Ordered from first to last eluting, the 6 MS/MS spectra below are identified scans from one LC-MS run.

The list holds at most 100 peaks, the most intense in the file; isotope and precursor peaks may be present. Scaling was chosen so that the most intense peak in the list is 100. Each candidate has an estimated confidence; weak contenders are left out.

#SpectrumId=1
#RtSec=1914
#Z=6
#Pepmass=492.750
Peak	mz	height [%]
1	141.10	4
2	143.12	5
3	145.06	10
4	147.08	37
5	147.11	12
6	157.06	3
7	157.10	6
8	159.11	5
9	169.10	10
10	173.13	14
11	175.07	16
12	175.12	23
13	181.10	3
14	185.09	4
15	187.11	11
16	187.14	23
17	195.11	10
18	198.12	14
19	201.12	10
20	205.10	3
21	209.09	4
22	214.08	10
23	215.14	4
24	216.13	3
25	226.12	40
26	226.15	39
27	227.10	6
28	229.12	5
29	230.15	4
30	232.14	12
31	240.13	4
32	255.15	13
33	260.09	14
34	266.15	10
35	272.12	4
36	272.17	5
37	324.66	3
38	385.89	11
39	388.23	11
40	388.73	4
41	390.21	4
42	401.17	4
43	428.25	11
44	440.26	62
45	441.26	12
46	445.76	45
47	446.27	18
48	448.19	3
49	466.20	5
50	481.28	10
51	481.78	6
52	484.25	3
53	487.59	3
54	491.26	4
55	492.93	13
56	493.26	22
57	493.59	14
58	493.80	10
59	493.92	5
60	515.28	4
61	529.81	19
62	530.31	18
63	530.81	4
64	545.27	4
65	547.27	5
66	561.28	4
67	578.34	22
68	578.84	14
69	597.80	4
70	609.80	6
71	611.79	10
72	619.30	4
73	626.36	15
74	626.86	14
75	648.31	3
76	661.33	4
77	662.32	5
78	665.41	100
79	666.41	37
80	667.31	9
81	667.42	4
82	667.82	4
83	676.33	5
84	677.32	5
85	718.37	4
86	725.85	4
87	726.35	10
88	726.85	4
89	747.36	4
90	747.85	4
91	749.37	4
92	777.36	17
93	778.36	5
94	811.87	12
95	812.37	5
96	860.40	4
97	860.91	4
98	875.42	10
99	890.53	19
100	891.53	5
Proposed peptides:
1) SSGDVETSKEPRHQEEPPAPQPKPAPR [0.90]
Ions assigned: y1 (175.12), y2 (272.17), y4 (440.26), y6 (665.41), y8^2 (445.76), y9^2 (481.28), y10^2 (529.81), y11^2 (578.34), y11^3 (385.89), b2 (175.07), y2-17 (255.15), y7-17^2 (388.73), b2-18 (157.06), b3-18 (214.08), a2 (147.08), PA-28 internal (141.10), SG internal (145.06), PA internal (169.10), PP internal (195.11), PQ-28 internal (198.12), VE-28 internal (201.12), EP-18 internal (209.09), SK internal (216.13), PQ internal (226.12), PK internal (226.15), EP internal (227.10), VE internal (229.12), SGD internal (260.09), PPA internal (266.15), GDV internal (272.12), GDVE internal (401.17), PPAPQ internal (491.26), PRHQEE internal (777.36), y4 isotope (441.26), y9^2 isotope (481.78), y10^2 isotope (530.31), y10^2 2nd isotope (530.81), y11^2 isotope (578.84), y6 isotope (666.41), y6 2nd isotope (667.42), PRHQEE internal isotope (778.36)

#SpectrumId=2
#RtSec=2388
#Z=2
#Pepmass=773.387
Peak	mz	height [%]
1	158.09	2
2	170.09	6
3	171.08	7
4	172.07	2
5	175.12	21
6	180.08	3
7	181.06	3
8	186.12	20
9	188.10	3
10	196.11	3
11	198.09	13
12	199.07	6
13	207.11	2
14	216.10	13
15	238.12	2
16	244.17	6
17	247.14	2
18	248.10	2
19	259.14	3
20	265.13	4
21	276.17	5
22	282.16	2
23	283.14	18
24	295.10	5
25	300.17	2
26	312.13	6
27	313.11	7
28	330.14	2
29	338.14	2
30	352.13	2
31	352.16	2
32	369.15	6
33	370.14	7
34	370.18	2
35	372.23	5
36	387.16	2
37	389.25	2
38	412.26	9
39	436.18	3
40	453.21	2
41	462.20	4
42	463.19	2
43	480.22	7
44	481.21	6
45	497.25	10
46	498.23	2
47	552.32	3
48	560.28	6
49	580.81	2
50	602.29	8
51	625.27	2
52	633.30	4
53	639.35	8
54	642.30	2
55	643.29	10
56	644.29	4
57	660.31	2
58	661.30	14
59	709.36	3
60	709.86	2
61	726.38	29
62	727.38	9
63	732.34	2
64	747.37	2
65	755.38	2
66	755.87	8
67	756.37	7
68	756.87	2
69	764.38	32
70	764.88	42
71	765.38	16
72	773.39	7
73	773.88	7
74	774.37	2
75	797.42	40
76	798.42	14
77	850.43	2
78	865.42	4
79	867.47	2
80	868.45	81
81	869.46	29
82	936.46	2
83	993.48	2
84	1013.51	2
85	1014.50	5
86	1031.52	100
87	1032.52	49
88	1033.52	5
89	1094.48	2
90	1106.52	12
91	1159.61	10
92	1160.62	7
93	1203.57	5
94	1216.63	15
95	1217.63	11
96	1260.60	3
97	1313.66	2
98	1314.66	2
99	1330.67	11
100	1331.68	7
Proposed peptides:
1) QSNGKYAASSYLTR [0.99]
Ions assigned: y1 (175.12), y2 (276.17), y3 (389.25), y4 (552.32), y5 (639.35), y6 (726.38), y7 (797.42), y8 (868.45), y9 (1031.52), y10 (1159.61), y11 (1216.63), y12 (1330.67), y13^2 (709.36), b2 (216.10), b3 (330.14), b4 (387.16), y1-17 (158.09), y2-17 (259.14), y3-17 (372.23), y8-18 (850.43), y9-18 (1013.51), y12-17 (1313.66), b2-18 (198.09), b2-17 (199.07), b3-18 (312.13), b3-17 (313.11), b4-18 (369.15), b4-17 (370.14), b5-18 (497.25), b5-17 (498.23), b6-18 (660.31), b6-17 (661.30), a2 (188.10), p-18^2 (764.38), p-17^2 (764.88), p^2 (773.39), NG internal (172.07), GK internal (186.12), NGK internal (300.17), SSY internal (338.14), y6 isotope (727.38), p-17^2 isotope (765.38), p^2 isotope (773.88), y7 isotope (798.42), y8 isotope (869.46), y9 isotope (1032.52), y9 2nd isotope (1033.52), y10 isotope (1160.62), y11 isotope (1217.63), y12-17 isotope (1314.66), y12 isotope (1331.68)

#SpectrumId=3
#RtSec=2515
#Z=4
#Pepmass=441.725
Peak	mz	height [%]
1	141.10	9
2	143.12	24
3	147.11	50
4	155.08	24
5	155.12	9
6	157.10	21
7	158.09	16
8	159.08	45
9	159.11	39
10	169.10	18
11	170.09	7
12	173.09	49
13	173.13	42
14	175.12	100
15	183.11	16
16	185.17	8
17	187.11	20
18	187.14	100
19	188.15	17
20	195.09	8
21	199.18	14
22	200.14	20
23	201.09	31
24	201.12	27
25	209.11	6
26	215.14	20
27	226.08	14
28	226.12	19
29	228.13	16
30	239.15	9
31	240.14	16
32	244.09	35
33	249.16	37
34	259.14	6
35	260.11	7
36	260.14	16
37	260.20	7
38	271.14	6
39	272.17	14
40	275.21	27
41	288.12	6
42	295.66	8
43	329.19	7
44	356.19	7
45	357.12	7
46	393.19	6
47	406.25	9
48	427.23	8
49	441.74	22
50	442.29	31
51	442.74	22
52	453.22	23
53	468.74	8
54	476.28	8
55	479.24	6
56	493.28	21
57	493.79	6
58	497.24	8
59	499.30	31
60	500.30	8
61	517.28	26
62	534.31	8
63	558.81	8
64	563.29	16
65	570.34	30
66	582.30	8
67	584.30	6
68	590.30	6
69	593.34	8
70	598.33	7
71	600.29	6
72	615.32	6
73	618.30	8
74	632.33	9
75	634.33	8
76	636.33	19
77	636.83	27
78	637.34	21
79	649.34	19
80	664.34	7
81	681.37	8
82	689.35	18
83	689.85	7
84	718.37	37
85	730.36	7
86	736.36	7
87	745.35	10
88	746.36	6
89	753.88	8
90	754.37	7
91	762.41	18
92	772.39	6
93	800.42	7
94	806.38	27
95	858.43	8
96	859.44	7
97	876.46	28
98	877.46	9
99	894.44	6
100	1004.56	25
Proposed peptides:
1) VSAENMQKNLDQMKK [0.99]
Ions assigned: y1 (147.11), y2 (275.21), y3 (406.25), y4 (534.31), y5 (649.34), y6 (762.41), y7 (876.46), y8 (1004.56), y10^2 (632.33), y11^2 (689.35), y12^2 (753.88), b2 (187.11), b13^2 (745.35), y4-17 (517.28), y4-17^2 (259.14), b2-18 (169.10), b3-18 (240.14), a2 (159.11), SAE internal (288.12), y11^2 isotope (689.85), y7 isotope (877.46)

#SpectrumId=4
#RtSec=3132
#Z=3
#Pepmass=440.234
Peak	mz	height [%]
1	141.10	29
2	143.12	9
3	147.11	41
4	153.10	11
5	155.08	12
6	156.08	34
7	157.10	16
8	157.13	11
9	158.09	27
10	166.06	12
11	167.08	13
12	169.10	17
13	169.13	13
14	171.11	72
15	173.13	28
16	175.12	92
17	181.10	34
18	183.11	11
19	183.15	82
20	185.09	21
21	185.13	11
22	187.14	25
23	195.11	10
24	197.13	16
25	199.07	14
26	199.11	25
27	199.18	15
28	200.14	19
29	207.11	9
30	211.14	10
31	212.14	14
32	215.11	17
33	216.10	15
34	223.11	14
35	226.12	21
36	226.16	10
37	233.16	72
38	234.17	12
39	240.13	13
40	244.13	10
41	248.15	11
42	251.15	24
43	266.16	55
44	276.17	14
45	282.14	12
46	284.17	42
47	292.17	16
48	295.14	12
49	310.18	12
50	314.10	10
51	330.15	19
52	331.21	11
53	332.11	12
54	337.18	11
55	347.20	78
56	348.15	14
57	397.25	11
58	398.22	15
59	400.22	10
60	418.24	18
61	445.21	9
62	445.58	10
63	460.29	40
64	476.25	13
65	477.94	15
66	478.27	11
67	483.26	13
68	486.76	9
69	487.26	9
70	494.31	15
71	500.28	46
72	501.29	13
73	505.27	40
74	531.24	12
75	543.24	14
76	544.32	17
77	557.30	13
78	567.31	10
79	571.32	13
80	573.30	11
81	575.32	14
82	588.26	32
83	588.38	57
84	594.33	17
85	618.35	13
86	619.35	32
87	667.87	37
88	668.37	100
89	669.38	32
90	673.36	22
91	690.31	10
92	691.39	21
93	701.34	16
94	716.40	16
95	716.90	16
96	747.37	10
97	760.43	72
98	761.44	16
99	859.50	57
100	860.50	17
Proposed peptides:
1) MANRDLLSSVGR [0.90]
Ions assigned: y1 (175.12), y3 (331.21), y4 (418.24), y5 (505.27), y6 (618.35), y11^2 (594.33), b5 (588.26), b6 (701.34), y1-17 (158.09), y2-17 (215.11)
Likely interfering peptide: FIAKDTDM(+15.99)KFFIHK/4 at m/z 439.98, with y1 (147.11), y2 (284.17), y3 (397.25), b4 (460.29), y4 (544.32), b5 (575.32), y5 (691.39)

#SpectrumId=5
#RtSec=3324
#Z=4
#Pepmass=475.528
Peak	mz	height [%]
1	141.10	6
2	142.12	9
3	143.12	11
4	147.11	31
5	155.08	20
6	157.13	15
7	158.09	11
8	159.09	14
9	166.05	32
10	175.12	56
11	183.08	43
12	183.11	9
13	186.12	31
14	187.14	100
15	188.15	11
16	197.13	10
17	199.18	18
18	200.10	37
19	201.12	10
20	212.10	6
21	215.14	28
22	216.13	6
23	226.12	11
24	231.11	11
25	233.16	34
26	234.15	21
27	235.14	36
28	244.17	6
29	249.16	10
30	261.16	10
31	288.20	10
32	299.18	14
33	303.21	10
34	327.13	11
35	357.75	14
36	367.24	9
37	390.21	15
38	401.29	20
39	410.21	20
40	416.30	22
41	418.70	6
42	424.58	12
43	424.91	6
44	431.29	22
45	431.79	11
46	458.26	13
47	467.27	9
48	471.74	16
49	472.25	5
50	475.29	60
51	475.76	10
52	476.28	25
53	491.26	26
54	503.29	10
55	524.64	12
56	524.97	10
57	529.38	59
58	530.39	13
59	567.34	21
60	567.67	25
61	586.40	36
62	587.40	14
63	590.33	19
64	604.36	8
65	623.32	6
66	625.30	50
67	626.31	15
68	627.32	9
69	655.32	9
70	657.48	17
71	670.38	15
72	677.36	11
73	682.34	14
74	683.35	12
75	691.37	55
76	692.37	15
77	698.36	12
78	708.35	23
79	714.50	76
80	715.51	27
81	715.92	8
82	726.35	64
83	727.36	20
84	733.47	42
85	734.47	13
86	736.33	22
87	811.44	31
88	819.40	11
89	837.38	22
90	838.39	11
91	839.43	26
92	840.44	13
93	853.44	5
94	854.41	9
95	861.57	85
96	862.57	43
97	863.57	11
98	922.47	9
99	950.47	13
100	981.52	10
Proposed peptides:
1) AQAARPGGDTIFGKIIRK [0.90]
Ions assigned: y1 (147.11), y2 (303.21), y3 (416.30), y4 (529.38), y5 (657.48), y6 (714.50), y6^2 (357.75), y7 (861.57), y7^2 (431.29), y16^3 (567.34), b2 (200.10), b2-17 (183.08), PGG internal (212.10), AAR internal (299.18), PGGD internal (327.13), y7^2 isotope (431.79), y4 isotope (530.39), y7 isotope (862.57), y7 2nd isotope (863.57)

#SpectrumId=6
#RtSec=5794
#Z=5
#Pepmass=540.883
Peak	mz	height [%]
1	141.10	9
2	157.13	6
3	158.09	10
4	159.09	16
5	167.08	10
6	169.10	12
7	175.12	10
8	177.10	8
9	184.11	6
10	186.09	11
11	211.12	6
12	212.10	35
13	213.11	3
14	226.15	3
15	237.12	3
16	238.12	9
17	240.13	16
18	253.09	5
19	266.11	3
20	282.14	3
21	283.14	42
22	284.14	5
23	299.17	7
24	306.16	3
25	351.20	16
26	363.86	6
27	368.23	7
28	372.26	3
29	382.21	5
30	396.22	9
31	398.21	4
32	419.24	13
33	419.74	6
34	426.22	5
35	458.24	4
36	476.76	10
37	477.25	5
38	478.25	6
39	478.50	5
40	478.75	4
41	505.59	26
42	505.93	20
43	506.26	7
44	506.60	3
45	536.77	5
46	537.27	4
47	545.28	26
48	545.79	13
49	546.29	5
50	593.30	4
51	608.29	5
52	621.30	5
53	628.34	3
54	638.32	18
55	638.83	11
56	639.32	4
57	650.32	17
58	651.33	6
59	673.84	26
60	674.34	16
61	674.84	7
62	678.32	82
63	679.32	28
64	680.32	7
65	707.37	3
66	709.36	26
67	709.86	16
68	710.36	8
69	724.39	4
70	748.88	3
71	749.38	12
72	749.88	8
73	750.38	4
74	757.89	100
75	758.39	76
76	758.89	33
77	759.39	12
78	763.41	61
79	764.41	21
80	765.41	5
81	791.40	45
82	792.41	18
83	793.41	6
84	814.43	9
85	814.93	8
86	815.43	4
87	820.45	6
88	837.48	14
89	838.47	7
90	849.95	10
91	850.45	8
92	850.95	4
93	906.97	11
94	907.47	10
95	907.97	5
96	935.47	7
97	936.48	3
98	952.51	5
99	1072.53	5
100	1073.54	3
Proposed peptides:
1) ARETYGLPNALPAAWHDLVYRMR [0.99]
Ions assigned: y1 (175.12), y2 (306.16), y5 (724.39), y6 (837.48), y6^2 (419.24), y7 (952.51), y7^2 (476.76), y8^2 (545.28), y8^3 (363.86), y9^2 (638.32), y10^2 (673.84), y11^2 (709.36), y12^2 (757.89), y12^3 (505.59), y13^2 (814.43), y14^2 (849.95), y15^2 (906.97), b4 (458.24), b5 (621.30), b6 (678.32), b7 (791.40), y1-17 (158.09), y4-17 (608.29), y5-17 (707.37), y6-17 (820.45), y7-17 (935.47), y8-17 (1072.53), y8-17^2 (536.77), y12-18^2 (748.88), y12-17^2 (749.38), b2-17 (211.12), a5 (593.30), a6 (650.32), a7 (763.41), PA-28 internal (141.10), PA internal (169.10), PN-28 internal (184.11), NA internal (186.09), PN internal (212.10), PAA internal (240.13), HD internal (253.09), PNA internal (283.14), NAL internal (299.17), GLPN internal (382.21), LPNA internal (396.22), PAAW internal (426.22), immonium W (159.09), PN internal isotope (213.11), PNA internal isotope (284.14), y6^2 isotope (419.74), y7^2 isotope (477.25), y12^3 isotope (505.93), y12^3 2nd isotope (506.26), y12^3 3rd isotope (506.60), y8-17^2 isotope (537.27), y8^2 isotope (545.79), y8^2 2nd isotope (546.29), y9^2 isotope (638.83), y9^2 2nd isotope (639.32), a6 isotope (651.33), y10^2 isotope (674.34), y10^2 2nd isotope (674.84), b6 isotope (679.32), b6 2nd isotope (680.32), y11^2 isotope (709.86), y11^2 2nd isotope (710.36), y12-17^2 isotope (749.88), y12-17^2 2nd isotope (750.38), y12^2 isotope (758.39), y12^2 2nd isotope (758.89), y12^2 3rd isotope (759.39), a7 isotope (764.41), a7 2nd isotope (765.41), b7 isotope (792.41), b7 2nd isotope (793.41), y13^2 isotope (814.93), y13^2 2nd isotope (815.43), y6 isotope (838.47), y14^2 isotope (850.45), y14^2 2nd isotope (850.95), y15^2 isotope (907.47), y15^2 2nd isotope (907.97), y7-17 isotope (936.48), y8-17 isotope (1073.54)

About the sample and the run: Organism: Equus caballus. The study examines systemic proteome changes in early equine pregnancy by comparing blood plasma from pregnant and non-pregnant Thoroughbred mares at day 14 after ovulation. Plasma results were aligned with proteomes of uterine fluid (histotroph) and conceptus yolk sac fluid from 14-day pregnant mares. Plasma lysed in Na2CO3 with inhibitors, sonicated, urea/thiourea denatured, reduced (DTT), alkylated (iodoacetamide), Lys-C/trypsin digested, lipids precipitated with formic acid, desalted; processed in batches of 12; LC-MS/MS on Orbitrap (Exactive Plus / Exploris 480). Proteolysis: trypsin. For these spectra the fragmentation method was HCD.